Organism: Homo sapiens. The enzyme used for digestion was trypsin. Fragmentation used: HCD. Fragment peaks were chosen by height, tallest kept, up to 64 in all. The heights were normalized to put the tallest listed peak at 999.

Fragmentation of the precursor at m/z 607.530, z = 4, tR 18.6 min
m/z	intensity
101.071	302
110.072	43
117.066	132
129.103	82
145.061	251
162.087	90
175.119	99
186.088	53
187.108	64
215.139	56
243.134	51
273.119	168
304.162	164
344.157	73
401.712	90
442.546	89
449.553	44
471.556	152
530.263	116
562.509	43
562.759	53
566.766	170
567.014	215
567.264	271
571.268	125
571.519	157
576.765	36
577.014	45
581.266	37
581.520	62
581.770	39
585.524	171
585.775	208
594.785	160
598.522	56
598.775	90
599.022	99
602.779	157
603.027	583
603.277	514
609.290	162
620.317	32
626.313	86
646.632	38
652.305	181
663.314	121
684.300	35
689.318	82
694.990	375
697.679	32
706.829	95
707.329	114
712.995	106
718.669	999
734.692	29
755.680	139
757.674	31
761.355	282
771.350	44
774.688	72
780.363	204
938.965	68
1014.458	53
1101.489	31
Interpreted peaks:
mz,ion
175.119,y1
304.162,y2
401.712,y6^2+
530.263,y8^2+
594.785,y9^2+
663.314,y10^2+
442.546,y10^3+
706.829,y11^2+
471.556,y11^3+
771.350,y12^2+
609.290,y14^3+
652.305,y15^3+
694.990,y16^3+
718.669,y17^3+
761.355,y18^3+
571.268,y18^4+
780.363,y19^3+
585.524,y19^4+
145.061,b2
273.119,b3
344.157,b4
1014.458,b9
1101.489,b10
684.300,b12^2+
585.775,y9-H2O^2+
117.066,a2
602.779,p-H2O^4+
603.027,p-NH3^4+
186.088,int. GQ
101.071,imm Q
110.072,imm H
571.519,y18^4+ isotope
603.277,p-NH3^4+ isotope
707.329,y11^2+ isotope
Likeliest peptide: SGQAQERQESHEQEVNREER picked at isotope +1
Posterior probability: 0.90
Chemical formula: C94H152N36O40
Explained intensity: 74%
Cleavages seen: 14 of 19
Organism: Homo sapiens
Observed mass: 2426.091 Da (M+1 peak)